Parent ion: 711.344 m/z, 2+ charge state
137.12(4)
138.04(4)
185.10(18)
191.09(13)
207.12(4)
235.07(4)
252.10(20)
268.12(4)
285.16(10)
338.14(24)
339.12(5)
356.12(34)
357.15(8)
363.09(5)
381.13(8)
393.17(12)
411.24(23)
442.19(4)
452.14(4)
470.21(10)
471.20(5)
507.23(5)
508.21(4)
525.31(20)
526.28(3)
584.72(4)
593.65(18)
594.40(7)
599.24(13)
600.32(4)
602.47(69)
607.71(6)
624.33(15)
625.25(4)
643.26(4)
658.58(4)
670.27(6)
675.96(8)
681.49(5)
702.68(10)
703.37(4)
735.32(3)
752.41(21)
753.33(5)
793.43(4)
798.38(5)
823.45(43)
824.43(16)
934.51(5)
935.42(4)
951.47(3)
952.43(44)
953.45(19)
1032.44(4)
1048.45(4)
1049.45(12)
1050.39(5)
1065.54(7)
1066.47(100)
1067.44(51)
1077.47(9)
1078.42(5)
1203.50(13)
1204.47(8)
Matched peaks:
185.10 y1+
411.24 y3+
525.31 y4+
624.33 y5+
752.41 y6+
823.45 y7+
952.43 y8+
1066.47 y9+
1203.50 y10+
602.47 y10++
675.96 y11++
356.12 b3+
470.21 b4+
599.24 b5+
670.27 b6+
798.38 b7+
393.17 y3-H2O+
507.23 y4-H2O+
735.32 y6-NH3+
934.51 y8-H2O+
1048.45 y9-H2O+
1049.45 y9-NH3+
338.14 b3-H2O+
452.14 b4-H2O+
191.09 a2+
442.19 a4+
357.15 b3+ 13C
526.28 y4+ 13C
600.32 b5+ 13C
625.25 y5+ 13C
753.33 y6+ 13C
824.43 y7+ 13C
953.45 y8+ 13C
1050.39 y9-NH3+ 13C
1067.44 y9+ 13C
1204.47 y10+ 13C
Best match: AFHNEAQVNPER(+10) (very strong)
Modifications: a heavy SILAC label on R12 | Formula: C54[13C]6H90N16[15N]4O20 | Calculated monoisotopic mass: 1420.6723 Da | From protein: T-complex protein 1 subunit alpha (TCP1, P17987) | Species: Homo sapiens | Observed mass: 1420.673 Da | Residues the ladder does not order: P10-E11

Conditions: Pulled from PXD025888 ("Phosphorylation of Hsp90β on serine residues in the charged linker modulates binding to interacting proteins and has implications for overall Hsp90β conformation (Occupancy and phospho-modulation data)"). The sample comes from Homo sapiens. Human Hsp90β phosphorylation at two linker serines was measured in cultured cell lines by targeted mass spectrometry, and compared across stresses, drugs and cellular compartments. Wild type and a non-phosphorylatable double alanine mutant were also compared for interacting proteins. For these measurements the instrument was Orbitrap Fusion. Fragment tolerance: 0.5 m/z.